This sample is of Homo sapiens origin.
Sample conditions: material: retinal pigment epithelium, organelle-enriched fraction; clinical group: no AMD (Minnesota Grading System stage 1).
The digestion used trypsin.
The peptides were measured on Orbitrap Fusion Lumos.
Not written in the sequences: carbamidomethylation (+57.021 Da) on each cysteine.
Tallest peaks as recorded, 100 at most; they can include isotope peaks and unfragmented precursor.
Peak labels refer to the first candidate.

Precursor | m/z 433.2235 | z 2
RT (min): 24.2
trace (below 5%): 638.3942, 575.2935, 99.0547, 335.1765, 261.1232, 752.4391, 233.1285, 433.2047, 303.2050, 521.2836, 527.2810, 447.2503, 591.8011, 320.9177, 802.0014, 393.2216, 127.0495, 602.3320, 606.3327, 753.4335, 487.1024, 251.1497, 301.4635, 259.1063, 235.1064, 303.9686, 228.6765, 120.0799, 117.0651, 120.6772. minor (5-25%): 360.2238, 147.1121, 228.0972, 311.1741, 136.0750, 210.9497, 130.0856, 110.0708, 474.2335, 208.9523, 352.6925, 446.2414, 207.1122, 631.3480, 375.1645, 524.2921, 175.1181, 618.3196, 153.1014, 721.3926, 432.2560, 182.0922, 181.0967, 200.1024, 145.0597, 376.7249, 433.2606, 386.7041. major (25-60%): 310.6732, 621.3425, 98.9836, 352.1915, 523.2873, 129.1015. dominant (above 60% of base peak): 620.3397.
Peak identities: 117.0651: a_2 | 127.0495: b_2-H2O | 129.1015: y_1-H2O | 130.0856: y_1-NH3 | 136.0750: Imm-Y | 145.0597: b_2 | 147.1121: y_1 | 228.0972: b_3-H2O | 233.1285: PY-CO internal | 261.1232: PY internal | 303.2050: y_3 | 310.6732: y_6(2+) | 311.1741: y_6(2+) M+1 | 352.1915: y_7-H2O(2+) | 352.6925: y_7-H2O(2+) M+1 | 360.2238: y_4 | 375.1645: PYGG internal | 474.2335: PYGGV internal | 523.2873: y_5 | 524.2921: y_5 M+1 | 620.3397: y_6 | 621.3425: y_6 M+1 | 721.3926: y_7
Best hit: GSTPYGGVK - 0.99
Mass error: -1.9 ppm | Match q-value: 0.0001 | From protein: Acetyl-CoA acetyltransferase, mitochondrial (ACAT1, P24752) | Precursor neutral mass: 864.432 Da | Residues whose order the peaks leave open: G1-S2, G7-V8